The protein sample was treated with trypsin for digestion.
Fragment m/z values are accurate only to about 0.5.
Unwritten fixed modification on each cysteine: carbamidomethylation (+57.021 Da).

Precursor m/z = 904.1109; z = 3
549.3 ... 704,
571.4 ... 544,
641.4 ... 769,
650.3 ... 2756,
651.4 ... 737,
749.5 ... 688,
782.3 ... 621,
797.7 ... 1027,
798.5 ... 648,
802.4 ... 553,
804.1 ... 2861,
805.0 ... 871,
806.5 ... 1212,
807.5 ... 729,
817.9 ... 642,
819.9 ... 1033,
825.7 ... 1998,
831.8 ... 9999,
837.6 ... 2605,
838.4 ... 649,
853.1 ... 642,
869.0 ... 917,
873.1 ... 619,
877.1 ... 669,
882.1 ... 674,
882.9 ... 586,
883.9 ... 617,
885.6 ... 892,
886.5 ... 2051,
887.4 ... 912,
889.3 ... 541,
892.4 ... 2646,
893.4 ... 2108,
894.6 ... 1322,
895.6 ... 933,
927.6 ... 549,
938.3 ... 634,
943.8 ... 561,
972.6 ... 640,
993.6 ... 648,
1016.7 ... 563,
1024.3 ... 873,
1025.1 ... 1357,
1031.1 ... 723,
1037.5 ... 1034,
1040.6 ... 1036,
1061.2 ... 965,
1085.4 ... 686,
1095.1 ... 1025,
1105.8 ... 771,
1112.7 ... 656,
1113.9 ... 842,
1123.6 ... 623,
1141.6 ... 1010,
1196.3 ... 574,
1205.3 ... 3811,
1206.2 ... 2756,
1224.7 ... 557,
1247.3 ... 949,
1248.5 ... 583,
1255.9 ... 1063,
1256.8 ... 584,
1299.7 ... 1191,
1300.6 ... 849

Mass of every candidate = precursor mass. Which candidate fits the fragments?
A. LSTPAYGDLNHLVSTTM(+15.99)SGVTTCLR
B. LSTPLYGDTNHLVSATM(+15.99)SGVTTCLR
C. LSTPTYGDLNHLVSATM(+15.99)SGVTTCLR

Answer: C
Tally of matched b and y ions: 13 for A, 13 for B and 16 for C.

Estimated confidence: 0.99
What each peak is: {"y4": 549.3, "y5": 650.3, "y6": 749.5, "y7": 806.5, "y9": 1040.6, "y10": 1141.6, "y12": 1299.7, "y16^2": 882.1, "y22^2": 1205.3, "y22^3": 804.1, "y23^2": 1255.9, "y23^3": 837.6, "b20^2": 1031.1, "y23-H2O^3": 831.8, "y5 iso1": 651.4, "y7 iso1": 807.5, "y12 iso1": 1300.6}